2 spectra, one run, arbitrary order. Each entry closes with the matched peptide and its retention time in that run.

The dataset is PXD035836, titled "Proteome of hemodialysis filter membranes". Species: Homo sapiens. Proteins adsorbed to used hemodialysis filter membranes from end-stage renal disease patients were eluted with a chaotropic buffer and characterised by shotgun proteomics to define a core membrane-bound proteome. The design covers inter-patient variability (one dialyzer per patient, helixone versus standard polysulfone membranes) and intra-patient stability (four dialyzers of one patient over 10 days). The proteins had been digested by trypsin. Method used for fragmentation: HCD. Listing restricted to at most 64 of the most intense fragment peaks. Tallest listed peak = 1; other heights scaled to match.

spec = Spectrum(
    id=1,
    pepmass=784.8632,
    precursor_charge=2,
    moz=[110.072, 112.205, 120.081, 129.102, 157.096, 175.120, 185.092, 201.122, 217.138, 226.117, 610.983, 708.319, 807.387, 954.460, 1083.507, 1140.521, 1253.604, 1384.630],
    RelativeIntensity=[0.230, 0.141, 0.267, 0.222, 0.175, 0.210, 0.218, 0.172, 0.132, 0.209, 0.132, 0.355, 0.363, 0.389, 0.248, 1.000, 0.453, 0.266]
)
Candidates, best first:
1. SPMLGEFVSETESR - very strong, 99%
Marked peaks:
m/z 1140.521: y10
m/z 1253.604: y11
m/z 954.460: y8
m/z 807.387: y7
m/z 708.319: y6
m/z 120.081: imm(F)
m/z 1384.630: y12
m/z 1083.507: y9
m/z 185.092: b2
m/z 175.120: y1
m/z 157.096: a2
RT: 70.5 min

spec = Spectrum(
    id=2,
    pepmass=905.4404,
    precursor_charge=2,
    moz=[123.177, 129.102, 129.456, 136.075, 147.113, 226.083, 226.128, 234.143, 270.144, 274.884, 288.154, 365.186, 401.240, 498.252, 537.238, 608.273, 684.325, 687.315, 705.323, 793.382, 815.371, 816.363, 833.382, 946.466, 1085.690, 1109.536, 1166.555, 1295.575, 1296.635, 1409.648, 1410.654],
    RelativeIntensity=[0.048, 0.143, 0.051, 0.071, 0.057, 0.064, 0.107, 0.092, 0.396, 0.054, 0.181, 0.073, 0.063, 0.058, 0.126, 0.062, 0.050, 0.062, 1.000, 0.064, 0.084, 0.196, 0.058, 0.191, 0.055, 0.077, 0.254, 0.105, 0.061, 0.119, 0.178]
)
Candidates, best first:
1. SSLLNEGYLQPAGDMSK - very strong, 99%
Marked peaks:
m/z 705.323: y7
m/z 270.144: b3-H2O
m/z 1166.555: y11
m/z 816.363: y8-NH3
m/z 946.466: y9
m/z 288.154: b3
m/z 1410.654: y13 isotope
m/z 129.102: y1-H2O
m/z 537.238: y5
m/z 1409.648: y13
m/z 1295.575: y12
m/z 234.143: y2
m/z 815.371: y8-H2O
m/z 1109.536: y10
m/z 365.186: y3
m/z 136.075: imm(Y)
m/z 401.240: b4
m/z 608.273: y6
m/z 687.315: y7-H2O
m/z 833.382: y8
m/z 498.252: b5-NH3
m/z 147.113: y1
m/z 684.325: b7-NH3
RT: 64.9 min